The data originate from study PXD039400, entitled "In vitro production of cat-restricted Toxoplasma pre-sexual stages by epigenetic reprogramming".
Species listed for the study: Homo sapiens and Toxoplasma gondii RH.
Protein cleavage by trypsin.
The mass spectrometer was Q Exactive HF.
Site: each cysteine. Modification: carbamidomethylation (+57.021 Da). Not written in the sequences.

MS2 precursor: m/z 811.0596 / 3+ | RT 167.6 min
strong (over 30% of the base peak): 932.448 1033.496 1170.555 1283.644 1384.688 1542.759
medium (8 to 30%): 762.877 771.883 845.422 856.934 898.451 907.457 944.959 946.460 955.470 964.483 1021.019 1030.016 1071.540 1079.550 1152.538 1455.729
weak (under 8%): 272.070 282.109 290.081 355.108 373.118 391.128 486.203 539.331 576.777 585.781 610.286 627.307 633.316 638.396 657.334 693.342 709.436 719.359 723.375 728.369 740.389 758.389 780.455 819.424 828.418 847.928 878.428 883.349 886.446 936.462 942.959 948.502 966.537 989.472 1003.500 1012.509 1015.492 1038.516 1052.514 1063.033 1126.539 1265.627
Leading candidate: ECTLNTGLSATLHTSSTSFTFR (0.99)
Modifications: only the fixed ones; Monoisotopic mass: 2430.1485 Da; Error: +3.5 ppm; Explained intensity: 82%; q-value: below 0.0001; Residues the ladder does not order: E1-C2, S18-R22
Explained peaks:
657.334 y5
758.389 y6
845.422 y7
932.448 y8
1033.496 y9
1170.555 y10
585.781 y10^2+
1283.644 y11
1384.688 y12
1455.729 y13
728.369 y13^2+
1542.759 y14
771.883 y14^2+
828.418 y15^2+
856.934 y16^2+
907.457 y17^2+
964.483 y18^2+
1021.019 y19^2+
1071.540 y20^2+
290.081 b2
391.128 b3
1015.492 y9-H2O
1152.538 y10-H2O
576.777 y10-H2O^2+
1265.627 y11-H2O
633.316 y11-H2O^2+
719.359 y13-H2O^2+
762.877 y14-H2O^2+
819.424 y15-H2O^2+
847.928 y16-H2O^2+
898.451 y17-H2O^2+
955.470 y18-H2O^2+
1012.509 y19-NH3^2+
1063.033 y20-NH3^2+
272.070 b2-H2O
373.118 b3-H2O
486.203 b4-H2O